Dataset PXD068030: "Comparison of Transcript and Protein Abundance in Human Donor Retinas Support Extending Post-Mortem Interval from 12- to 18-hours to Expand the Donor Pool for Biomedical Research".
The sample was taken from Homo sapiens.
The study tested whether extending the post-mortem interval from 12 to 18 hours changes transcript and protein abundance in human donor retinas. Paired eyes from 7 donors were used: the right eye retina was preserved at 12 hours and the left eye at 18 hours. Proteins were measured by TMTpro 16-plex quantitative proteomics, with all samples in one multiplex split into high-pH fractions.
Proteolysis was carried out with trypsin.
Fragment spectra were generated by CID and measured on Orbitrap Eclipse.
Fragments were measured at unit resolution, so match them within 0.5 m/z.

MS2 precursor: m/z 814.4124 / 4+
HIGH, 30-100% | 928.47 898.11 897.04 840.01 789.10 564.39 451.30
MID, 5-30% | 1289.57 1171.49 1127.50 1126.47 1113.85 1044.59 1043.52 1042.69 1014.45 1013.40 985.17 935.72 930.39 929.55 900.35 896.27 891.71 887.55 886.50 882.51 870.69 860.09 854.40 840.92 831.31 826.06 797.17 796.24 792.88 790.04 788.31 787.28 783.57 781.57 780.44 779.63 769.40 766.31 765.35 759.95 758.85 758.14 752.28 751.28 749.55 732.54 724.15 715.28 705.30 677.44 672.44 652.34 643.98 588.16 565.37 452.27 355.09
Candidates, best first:
1) [TMTpro]-AFELYDQDGN[Deamidated]GYIDENELDALLK[TMTpro], probability 90%
Modifications: a TMTpro tag on the N-terminus, deamidation on N10 and a TMTpro tag on K23
Molecular formula: C133[13C]14H222N28[15N]4O50
Monoisotopic mass: 3253.6164 Da
Share of listed intensity explained: 52%
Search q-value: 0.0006
From protein: Calbindin (CALB1, P05937)
Protein's organism: Homo sapiens
Residues whose order the peaks leave open: A1-E3, G9-G11, D14-A20
Fragment matches: 451.30 [y1], 564.39 [y2], 677.44 [y3], 732.54 [y10++], 789.10 [y11++], 870.69 [y12++], 985.17 [y15++], 1042.69 [y16++], 652.34 [b3], 765.35 [b4], 928.47 [b5], 1043.52 [b6], 1171.49 [b7], 840.01 [b12++], 896.27 [b13++], 1289.57 [b20++], 749.55 [b11-H2O++], 887.55 [b13-H2O++], 452.27 [y1 13C], 565.37 [y2 13C], 766.31 [b4 13C], 1044.59 [b6 13C]